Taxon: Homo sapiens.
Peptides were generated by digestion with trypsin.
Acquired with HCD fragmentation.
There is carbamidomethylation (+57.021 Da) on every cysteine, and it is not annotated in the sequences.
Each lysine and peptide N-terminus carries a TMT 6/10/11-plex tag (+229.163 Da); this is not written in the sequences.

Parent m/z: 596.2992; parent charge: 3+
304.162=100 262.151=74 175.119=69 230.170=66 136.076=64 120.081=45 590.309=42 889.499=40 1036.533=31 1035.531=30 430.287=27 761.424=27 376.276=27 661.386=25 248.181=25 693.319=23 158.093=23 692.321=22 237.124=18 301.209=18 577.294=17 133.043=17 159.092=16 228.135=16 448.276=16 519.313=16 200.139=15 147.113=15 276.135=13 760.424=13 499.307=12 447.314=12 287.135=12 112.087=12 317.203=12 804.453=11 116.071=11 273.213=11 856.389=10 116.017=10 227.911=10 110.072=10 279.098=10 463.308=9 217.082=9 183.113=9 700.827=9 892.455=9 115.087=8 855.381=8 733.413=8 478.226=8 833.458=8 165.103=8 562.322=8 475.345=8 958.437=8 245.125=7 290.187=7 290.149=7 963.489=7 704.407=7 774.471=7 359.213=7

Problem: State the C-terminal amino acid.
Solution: Arginine, i.e. R.

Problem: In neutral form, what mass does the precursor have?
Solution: By the relation M = (m/z − 1.00728) × 3, M is 1785.876 Da.

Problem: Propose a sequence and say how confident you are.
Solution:
#1 SLCIGATYDVTDSR (confidence 0.99)

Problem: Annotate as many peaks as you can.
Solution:
- imm(R-NH3), 112.087
- imm(C(cam)), 133.043
- imm(Y), 136.076
- y1-NH3+, 158.093
- y1+, 175.119
- whole tag, 230.170
- y2-NH3+, 245.125
- y2+, 262.151
- b1+, 317.203
- b2+, 430.287
- y4+, 478.226
- a3+, 562.322
- y5+, 577.294
- y6+, 692.321
- b5+, 760.424
- y7+, 855.381

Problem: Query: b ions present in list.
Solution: b1, b2 and b5.

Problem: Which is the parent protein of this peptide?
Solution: Pescadillo homolog (PES1, O00541), residues 359 to 372.

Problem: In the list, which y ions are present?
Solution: y1, y2, y4, y5, y6 and y7.